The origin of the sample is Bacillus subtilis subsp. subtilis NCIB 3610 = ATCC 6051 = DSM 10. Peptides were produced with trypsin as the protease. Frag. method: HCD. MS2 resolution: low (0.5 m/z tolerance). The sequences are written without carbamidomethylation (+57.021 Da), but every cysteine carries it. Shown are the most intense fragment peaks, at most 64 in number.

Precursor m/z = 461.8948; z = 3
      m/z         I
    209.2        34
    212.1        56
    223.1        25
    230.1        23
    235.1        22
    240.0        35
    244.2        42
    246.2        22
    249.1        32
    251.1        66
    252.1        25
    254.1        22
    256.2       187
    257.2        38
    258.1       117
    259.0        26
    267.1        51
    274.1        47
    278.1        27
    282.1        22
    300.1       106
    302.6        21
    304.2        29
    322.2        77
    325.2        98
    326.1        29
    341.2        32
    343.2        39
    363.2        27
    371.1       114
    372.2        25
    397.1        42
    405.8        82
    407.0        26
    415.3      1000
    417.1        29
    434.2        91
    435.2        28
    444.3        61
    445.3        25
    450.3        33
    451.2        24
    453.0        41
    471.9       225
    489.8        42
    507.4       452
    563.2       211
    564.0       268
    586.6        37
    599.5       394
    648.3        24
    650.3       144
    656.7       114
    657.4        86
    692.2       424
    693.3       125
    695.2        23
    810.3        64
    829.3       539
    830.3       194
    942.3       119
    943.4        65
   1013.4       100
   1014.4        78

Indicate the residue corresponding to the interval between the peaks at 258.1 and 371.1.
The peaks are 113.0 apart, matching leucine or isoleucine (L/I) with residue mass 113.1.

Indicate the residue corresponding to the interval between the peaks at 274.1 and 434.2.
Observed 160.1, residue mass 160.0, matched to cysteine (C) with carbamidomethylation.

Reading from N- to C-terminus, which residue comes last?
It is arginine (R).

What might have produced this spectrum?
{"ADALAIHEECVR": "99%"}

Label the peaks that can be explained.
{"a3": 230.1, "b3-H2O": 240.0, "y2-H2O": 256.2, "b3": 258.1, "y2": 274.1, "b6²⁺": 278.1, "y4²⁺": 282.1, "a4": 343.2, "b4": 371.1, "b4+i": 372.2, "y6²⁺": 415.3, "y3-NH3": 417.1, "y3": 434.2, "y3+i": 435.2, "y7²⁺": 471.9, "y8²⁺": 507.4, "y4": 563.2, "y9²⁺": 564.0, "y10²⁺": 599.5, "y11²⁺": 656.7, "y5": 692.2, "y5+i": 693.3, "y6": 829.3, "y6+i": 830.3, "y7": 942.3, "y7+i": 943.4, "y8": 1013.4, "y8+i": 1014.4}

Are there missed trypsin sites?
No, none.

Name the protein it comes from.
2,3-diketo-5-methylthiopentyl-1-phosphate enolase (mtnW, O31666), residues 305 to 316.